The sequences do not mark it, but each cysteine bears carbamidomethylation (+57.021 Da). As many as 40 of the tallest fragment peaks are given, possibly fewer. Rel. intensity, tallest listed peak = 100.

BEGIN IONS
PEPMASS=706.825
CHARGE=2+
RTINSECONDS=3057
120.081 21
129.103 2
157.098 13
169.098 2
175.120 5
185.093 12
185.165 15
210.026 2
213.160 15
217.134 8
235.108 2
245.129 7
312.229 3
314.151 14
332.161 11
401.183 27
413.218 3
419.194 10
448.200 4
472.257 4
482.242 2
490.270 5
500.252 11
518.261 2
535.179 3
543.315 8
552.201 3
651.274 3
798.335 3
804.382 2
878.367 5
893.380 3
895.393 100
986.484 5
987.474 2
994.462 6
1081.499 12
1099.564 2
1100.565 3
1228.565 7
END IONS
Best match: SPFSVPFVCGCR
Est. probability: 99%
Modified residues: only the fixed ones
Chemical formula: C62H93N17O17S2
Bond coverage: 8 of 11
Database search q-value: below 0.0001
From protein: pyridoxal 5'-phosphate synthase (glutamine hydrolyzing) (FUG_LOCUS89294, A0A2H3HSR7)
Position in protein: 132-143
Organism: Gibberella zeae
Residues the ladder does not order: S1-P2, C9-C11
Peak assignments: 175.120: y1 | 552.201: y4 | 651.274: y5 | 798.335: y6 | 895.393: y7 | 448.200: y7++ | 994.462: y8 | 1081.499: y9 | 1228.565: y10 | 185.093: b2 | 332.161: b3 | 419.194: b4 | 518.261: b5 | 535.179: y4-NH3 | 878.367: y7-NH3 | 314.151: b3-H2O | 401.183: b4-H2O | 500.252: b5-H2O | 157.098: a2 | 490.270: a5 | 217.134: int. PF-CO | 235.108: int. FS | 245.129: int. PF | 120.081: F immonium

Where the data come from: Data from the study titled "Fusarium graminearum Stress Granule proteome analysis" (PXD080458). The biological source of the sample is Fusarium graminearum. The sample: extract: stress granule-enriched fraction. Protease: trypsin. The instrument in this experiment was Q Exactive.